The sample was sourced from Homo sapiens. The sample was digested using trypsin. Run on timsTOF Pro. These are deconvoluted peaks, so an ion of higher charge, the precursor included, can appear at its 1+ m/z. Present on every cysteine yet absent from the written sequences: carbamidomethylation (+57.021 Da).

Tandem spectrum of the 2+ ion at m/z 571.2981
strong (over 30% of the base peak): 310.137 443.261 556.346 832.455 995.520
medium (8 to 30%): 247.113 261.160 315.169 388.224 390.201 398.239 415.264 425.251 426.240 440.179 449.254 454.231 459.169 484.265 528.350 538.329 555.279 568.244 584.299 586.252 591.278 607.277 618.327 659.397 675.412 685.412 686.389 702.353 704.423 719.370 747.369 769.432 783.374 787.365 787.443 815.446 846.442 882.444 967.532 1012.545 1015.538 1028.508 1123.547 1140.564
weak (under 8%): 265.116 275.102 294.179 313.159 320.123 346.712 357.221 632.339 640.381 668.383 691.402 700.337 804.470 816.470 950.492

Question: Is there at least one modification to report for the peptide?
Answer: No, none to report.

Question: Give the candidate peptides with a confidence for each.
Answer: {"LKNSLFEYQ": 0.95}

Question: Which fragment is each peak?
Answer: 261.160 -> int LF | 310.137 -> y2 | 315.169 -> int NSL | 390.201 -> int LFE | 415.264 -> a4 | 425.251 -> b4-H2O | 426.240 -> b4-NH3 | 440.179 -> int FEY | 443.261 -> b4 | 528.350 -> a5 | 538.329 -> b5-H2O | 556.346 -> b5 | 568.244 -> y4-H2O | 586.252 -> y4 | 686.389 -> b6-NH3 | 832.455 -> b7 | 995.520 -> b8 | 1028.508 -> y8